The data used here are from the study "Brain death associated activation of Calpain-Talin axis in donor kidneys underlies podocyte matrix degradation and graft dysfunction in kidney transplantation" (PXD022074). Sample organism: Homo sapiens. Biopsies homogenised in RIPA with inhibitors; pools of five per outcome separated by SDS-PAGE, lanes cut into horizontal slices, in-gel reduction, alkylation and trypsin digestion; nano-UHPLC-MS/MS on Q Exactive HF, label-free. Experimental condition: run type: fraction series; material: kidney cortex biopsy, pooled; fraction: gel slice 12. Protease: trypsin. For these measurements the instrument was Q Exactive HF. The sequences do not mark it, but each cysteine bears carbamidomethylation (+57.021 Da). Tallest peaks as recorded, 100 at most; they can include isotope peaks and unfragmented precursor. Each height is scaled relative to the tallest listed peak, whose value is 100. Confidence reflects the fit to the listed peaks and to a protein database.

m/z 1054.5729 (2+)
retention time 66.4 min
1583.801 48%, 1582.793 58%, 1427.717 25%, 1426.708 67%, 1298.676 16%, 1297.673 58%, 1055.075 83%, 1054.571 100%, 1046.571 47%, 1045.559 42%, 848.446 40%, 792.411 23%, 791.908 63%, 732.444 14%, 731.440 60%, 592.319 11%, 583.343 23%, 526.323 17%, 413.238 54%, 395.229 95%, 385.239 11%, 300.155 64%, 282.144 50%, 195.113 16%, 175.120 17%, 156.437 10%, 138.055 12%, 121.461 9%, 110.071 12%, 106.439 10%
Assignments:
- y1 +R, 175.12
- y7, 731.44
- y10 +SID, 1046.57
- y11(2+) +H, 592.32
- y13 +GG, 1297.67
- y14 +E, 1426.71
- y16 +GV, 1582.79
- y16(2+), 791.91
- y17(2+) +I, 848.45
- b3 +[+42.0106]-VAS, 300.16
- b4 +L, 413.24
- b5 +I, 526.32
- b6 +G, 583.34
- b2-H2O, 195.11
- b3-H2O, 282.14
- b4-H2O, 395.23
- prec-H2O(2+), 1045.56
- prec(2+), 1054.57
- imm(H), 110.07
- y7 iso1, 732.44
- y16(2+) iso1, 792.41
- prec(2+) iso1, 1055.08
- y13 iso1, 1298.68
- y14 iso1, 1427.72
- y16 iso1, 1583.80
Proposed peptides:
* [+42.0106]-VASLIGVEGGHSIDSSLGVLR (confidence 0.90)
Error: +1.9 ppm; Explained intensity: 96%; Observed mass: 2107.131 Da; Residues the ladder does not order: V1-S3, S12-D14, S15-L20